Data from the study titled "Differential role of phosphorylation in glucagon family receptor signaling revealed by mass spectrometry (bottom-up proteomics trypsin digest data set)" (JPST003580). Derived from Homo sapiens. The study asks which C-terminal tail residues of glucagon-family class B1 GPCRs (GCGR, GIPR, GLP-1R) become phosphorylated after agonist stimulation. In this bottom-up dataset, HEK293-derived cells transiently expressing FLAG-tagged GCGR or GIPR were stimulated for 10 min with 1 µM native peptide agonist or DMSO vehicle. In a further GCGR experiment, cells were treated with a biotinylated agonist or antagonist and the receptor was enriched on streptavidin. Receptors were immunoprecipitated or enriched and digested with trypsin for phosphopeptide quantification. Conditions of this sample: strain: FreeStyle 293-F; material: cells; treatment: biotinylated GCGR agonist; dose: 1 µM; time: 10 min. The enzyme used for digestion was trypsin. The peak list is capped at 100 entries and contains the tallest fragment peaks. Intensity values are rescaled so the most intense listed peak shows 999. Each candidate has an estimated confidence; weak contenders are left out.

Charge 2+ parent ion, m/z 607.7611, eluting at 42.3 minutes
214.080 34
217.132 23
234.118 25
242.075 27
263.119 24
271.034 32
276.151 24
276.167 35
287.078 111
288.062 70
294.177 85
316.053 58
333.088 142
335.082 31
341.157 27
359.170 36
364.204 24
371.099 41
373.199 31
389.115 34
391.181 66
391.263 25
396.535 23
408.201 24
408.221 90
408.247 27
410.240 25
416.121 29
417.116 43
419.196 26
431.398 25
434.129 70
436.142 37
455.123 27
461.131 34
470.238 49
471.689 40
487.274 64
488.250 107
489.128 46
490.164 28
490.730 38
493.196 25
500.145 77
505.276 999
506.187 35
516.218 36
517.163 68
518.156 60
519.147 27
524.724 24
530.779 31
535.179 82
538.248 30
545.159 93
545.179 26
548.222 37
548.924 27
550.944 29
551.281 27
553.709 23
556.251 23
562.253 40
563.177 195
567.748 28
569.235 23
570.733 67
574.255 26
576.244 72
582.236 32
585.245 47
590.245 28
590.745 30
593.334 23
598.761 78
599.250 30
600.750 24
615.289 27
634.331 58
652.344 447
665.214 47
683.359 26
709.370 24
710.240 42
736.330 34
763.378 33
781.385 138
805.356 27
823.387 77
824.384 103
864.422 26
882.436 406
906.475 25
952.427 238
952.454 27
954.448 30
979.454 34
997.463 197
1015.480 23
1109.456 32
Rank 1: [+57.0215]-C[+57.0215]DTEFPNFK, probability 90%
PTMs: carbamidomethylation on the N-terminus and carbamidomethylation on C1
Formula: C53H75N13O18S
Monoisotopic mass: 1213.5074 Da
Error: +0.2 ppm
Share of listed intensity explained: 52%
Backbone bonds with an ion: 7 of 8
From protein: Replication protein A 70 kDa DNA-binding subunit (RPA1, P27694)
Explained peaks: 294.177 is y2 | 333.088 is b2 | 359.170 is int. FPN | 408.221 is y3 | 416.121 is b3-H2O | 434.129 is b3 | 488.250 is y4-NH3 | 493.196 is int. DTEF | 505.276 is y4 | 535.179 is a4 | 545.159 is b4-H2O | 563.177 is b4 | 598.761 is prec-H2O^2+ | 599.250 is prec-NH3^2+ | 652.344 is y5 | 710.240 is b5 | 763.378 is y6-H2O | 781.385 is y6 | 864.422 is y7-H2O | 882.436 is y7 | 979.454 is y8-H2O | 997.463 is y8